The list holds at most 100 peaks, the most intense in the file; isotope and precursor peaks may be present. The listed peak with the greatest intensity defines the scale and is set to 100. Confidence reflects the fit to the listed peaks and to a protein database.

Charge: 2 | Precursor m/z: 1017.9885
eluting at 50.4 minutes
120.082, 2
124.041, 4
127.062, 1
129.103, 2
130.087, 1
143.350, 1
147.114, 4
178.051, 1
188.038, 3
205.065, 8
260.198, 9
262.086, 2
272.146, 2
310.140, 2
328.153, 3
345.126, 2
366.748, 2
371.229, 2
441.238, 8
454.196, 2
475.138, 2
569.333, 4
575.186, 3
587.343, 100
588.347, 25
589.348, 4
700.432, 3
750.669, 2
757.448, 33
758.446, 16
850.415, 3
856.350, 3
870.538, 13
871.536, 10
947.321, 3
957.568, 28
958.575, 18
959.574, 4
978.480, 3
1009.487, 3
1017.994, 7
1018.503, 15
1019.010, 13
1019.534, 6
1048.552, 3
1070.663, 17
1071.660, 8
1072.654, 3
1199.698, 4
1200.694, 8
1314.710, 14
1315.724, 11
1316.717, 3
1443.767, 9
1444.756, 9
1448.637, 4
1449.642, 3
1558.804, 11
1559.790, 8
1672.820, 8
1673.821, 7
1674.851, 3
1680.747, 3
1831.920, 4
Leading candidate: GM(+15.99)GTNDEDELSLGLPTELK, near certain
Chemical formula: C84H139N21O35S | Protein match: Reticulophagy regulator 1 (RETREG1, Q9H6L5) | Residues: 356-374 | Precursor neutral mass: 2033.962 Da | Order not shown by the fragments: G1-M2, P15-E17
Fragment annotation:
ion	m/z
y5	587.343
y7	757.448
y9	957.568
y5 isotope	588.347
y9 isotope	958.575
y10	1070.663
y7 isotope	758.446
precursor++ isotope	1018.503
y12	1314.710
precursor++ 2nd isotope	1019.010
y8	870.538
y12 isotope	1315.724
y14	1558.804
y8 isotope	871.536
y13	1443.767
y2	260.198
b2	205.065
y10 isotope	1071.660
y15	1672.820
internal LPTE	441.238
y15 isotope	1673.821
precursor++	1017.994
y11	1199.698
y9 2nd isotope	959.574
y1	147.114
y5-H2O	569.333
b14	1448.637
y5 2nd isotope	589.348
y6	700.432
b6-NH3	575.186
b9-H2O	947.321
y10 2nd isotope	1072.654
b14 isotope	1449.642
internal PTE	328.153
y12 2nd isotope	1316.717
precursor-NH3++	1009.487
b4-H2O	345.126
b3	262.086
internal PTE-H2O	310.140
y3-H2O	371.229
y1-H2O	129.103
y1-NH3	130.087

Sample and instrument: Sampled organism(s): Homo sapiens. Acquired with HCD fragmentation.